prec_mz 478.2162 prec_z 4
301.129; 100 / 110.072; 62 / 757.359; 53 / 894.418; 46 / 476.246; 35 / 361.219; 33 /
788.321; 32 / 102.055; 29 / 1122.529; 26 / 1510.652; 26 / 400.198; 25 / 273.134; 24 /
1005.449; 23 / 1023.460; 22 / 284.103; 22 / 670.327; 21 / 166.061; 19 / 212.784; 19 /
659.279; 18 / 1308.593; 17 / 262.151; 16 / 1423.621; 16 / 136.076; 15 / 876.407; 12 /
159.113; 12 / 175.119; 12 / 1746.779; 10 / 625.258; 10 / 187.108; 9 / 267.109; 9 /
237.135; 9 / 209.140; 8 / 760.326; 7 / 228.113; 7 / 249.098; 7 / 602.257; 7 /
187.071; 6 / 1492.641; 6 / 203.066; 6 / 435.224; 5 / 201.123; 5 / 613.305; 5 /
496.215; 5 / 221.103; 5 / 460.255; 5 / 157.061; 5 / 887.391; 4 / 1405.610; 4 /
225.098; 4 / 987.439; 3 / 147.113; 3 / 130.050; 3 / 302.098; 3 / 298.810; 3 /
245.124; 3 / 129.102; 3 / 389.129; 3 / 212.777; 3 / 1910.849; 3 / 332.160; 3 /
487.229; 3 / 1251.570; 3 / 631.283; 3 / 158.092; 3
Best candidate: YHVSDGEVEHSGHDVSR
Conf.: 0.99
Mods: none; Error: +0.3 ppm; Bonds covered: 16 of 16; Neutral mass: 1908.836 Da; Order taken from the database: none
Marked peaks:
* 175.119 = y1
* 262.151 = y2
* 361.219 = y3
* 476.246 = y4
* 613.305 = y5
* 670.327 = y6
* 757.359 = y7
* 894.418 = y8
* 298.810 = y8+++
* 1023.460 = y9
* 1122.529 = y10
* 1251.570 = y11
* 1308.593 = y12
* 1423.621 = y13
* 1510.652 = y14
* 1746.779 = y16
* 301.129 = b2
* 400.198 = b3
* 487.229 = b4
* 602.257 = b5
* 659.279 = b6
* 788.321 = b7
* 887.391 = b8
* 158.092 = y1-NH3
* 245.124 = y2-NH3
* 876.407 = y8-H2O
* 1005.449 = y9-H2O
* 1405.610 = y13-H2O
* 1492.641 = y14-H2O
* 273.134 = a2
* 631.283 = a6
* 760.326 = a7
* 159.113 = VS-CO internal
* 187.071 = GE internal
* 187.108 = VS internal
* 203.066 = SD internal
* 209.140 = HV-CO internal
* 225.098 = HS internal
* 237.135 = HV internal
* 249.098 = EH-H2O internal
* 267.109 = EH internal
* 302.098 = DGE internal
* 389.129 = SDGE internal
* 102.055 = imm E
* 110.072 = imm H
* 136.076 = imm Y

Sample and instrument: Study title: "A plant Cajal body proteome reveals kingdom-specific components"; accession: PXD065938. Sample species: Nicotiana benthamiana. Recorded for this sample: material: leaf; extract: streptavidin-enriched biotinylated proteins; treatment: biotin labelling; method: Q Exactive HF, top7; pooled peak list. Digestion was done with trypsin. Fragment m/z values are singly charged equivalents where a charge could be assigned, and as recorded otherwise.